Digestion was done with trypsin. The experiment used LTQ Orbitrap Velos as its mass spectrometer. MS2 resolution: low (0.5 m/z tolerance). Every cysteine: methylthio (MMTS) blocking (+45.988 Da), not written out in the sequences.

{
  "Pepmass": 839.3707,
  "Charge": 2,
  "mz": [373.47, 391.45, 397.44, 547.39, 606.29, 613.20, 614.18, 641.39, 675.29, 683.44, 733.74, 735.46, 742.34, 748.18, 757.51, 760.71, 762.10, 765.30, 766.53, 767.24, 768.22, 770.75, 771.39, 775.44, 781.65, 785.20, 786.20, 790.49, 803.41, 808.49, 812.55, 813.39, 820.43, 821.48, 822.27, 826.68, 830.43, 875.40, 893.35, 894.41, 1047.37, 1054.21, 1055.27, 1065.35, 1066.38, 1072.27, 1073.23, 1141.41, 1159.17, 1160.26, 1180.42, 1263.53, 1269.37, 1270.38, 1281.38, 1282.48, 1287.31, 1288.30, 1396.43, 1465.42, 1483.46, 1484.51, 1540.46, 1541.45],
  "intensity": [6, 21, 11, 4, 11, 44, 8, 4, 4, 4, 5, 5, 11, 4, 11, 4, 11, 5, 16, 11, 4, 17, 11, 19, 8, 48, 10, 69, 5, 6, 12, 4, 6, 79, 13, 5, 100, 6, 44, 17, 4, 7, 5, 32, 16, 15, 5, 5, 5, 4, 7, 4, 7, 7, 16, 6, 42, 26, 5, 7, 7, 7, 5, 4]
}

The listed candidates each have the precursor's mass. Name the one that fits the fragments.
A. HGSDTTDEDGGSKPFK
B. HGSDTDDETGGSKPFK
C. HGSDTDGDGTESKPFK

Chosen: C (HGSDTDGDGTESKPFK).

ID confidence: almost certain
Assigned peaks:
606.29,y_5
613.20,b_6
614.18,b_6 iso1
641.39,y_12(2+)
735.46,y_6
742.34,y_14(2+)
766.53,b_15(2+)
767.24,b_8-H2O
768.22,b_8-H2O iso1
770.75,y_15(2+)
785.20,b_8
786.20,b_8 iso1
830.43,precursor-H2O(2+)
875.40,y_8-H2O
893.35,y_8
894.41,y_8 iso1
1047.37,y_10-H2O
1054.21,b_11-H2O
1055.27,b_11-H2O iso1
1065.35,y_10
1066.38,y_10 iso1
1072.27,b_11
1073.23,b_11 iso1
1141.41,b_12-H2O
1159.17,b_12
1180.42,y_11
1263.53,y_12-H2O
1269.37,b_13-H2O
1281.38,y_12
1282.48,y_12 iso1
1287.31,b_13
1288.30,b_13 iso1
1396.43,y_13
1465.42,y_14-H2O
1483.46,y_14
1484.51,y_14 iso1
1540.46,y_15
1541.45,y_15 iso1